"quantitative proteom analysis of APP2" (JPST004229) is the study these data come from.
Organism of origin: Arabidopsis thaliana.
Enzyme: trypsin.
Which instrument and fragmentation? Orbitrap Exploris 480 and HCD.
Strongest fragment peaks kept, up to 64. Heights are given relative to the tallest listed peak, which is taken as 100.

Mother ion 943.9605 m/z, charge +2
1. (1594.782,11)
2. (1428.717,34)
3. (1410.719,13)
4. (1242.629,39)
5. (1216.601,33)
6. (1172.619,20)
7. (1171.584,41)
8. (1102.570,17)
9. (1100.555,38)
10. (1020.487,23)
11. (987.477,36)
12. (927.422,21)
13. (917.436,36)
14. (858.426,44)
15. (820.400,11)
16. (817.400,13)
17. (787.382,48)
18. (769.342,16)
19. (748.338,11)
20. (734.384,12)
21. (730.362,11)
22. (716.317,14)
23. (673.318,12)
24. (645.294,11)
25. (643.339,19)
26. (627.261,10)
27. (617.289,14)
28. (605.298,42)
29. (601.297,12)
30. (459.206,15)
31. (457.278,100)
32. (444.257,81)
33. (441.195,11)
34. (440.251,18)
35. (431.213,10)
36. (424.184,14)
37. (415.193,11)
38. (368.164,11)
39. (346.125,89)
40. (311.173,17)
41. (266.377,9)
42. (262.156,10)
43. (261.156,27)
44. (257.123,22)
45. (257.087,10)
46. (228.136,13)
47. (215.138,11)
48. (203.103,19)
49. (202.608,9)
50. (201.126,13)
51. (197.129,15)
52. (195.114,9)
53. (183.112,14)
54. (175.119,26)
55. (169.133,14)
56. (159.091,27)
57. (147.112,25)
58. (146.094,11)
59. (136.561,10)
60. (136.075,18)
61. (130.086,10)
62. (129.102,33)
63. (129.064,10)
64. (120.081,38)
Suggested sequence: TEDLWAALEAGSGEPVNK - very strong
Formula: C82H127N21O30
Precursor mass error: +0.4 ppm
Bonds covered: 13 of 17
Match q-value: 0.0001
Precursor neutral mass: 1885.906 Da
Peak assignments: 147.11 (y(1)); 261.16 (y(2)); 457.28 (y(4)); 643.34 (y(6)); 730.36 (y(7)); 787.38 (y(8)); 858.43 (y(9)); 987.48 (y(10)); 1100.56 (y(11)); 1171.58 (y(12)); 1242.63 (y(13)); 1428.72 (y(14)); 346.13 (b(3)); 459.21 (b(4)); 645.29 (b(5)); 716.32 (b(6)); 129.10 (y(1)-H2O); 130.09 (y(1)-NH3); 440.25 (y(4)-NH3); 1410.72 (y(14)-H2O); 820.40 (y(16)-NH3++); 441.20 (b(4)-H2O); 769.34 (b(7)-H2O); 203.10 (a(2)); 431.21 (a(4)); 617.29 (a(5)); 129.06 (internal AG); 169.13 (internal PV-CO); 197.13 (internal PV); 311.17 (internal PVN); 415.19 (internal DLW); 159.09 (W immonium)